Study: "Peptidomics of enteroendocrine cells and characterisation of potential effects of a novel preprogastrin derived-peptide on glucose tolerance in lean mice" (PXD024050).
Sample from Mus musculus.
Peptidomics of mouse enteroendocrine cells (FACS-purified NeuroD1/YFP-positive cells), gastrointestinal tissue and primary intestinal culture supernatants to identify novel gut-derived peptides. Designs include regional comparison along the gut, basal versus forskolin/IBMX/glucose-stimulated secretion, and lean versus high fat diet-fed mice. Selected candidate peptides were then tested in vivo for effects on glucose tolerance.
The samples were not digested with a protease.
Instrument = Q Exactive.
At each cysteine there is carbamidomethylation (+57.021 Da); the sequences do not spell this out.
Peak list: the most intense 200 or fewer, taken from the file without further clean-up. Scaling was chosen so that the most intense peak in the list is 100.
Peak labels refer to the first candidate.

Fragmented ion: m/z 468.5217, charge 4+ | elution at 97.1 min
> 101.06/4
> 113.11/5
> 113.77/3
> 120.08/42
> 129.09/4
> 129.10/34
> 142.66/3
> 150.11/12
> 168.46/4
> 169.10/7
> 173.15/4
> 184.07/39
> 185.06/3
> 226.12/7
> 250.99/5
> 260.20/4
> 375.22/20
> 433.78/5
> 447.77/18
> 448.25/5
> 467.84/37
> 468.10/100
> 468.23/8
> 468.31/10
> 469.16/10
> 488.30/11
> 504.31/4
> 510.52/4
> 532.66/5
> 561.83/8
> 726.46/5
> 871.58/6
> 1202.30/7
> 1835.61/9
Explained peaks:
260.20: y2
375.22: y3
488.30: y4
726.46: b7
447.77: b9^2+
504.31: b10^2+
561.83: b11^2+
169.10: b2-NH3
120.08: imm F
Call: KGLKEGIPALDNFLDKL
Est. probability: 90%
Not ruled out: none in contention
Modified residues: none | Chemical formula: C86H143N21O25 | Precursor error: +0.7 ppm | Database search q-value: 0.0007 | Protein: Elongation factor 2 (Eef2, P58252) | Species: Mus musculus | Observed mass: 1870.058 Da | Order not shown by the fragments: K1-I7, P8-A9, N12-F13, K16-L17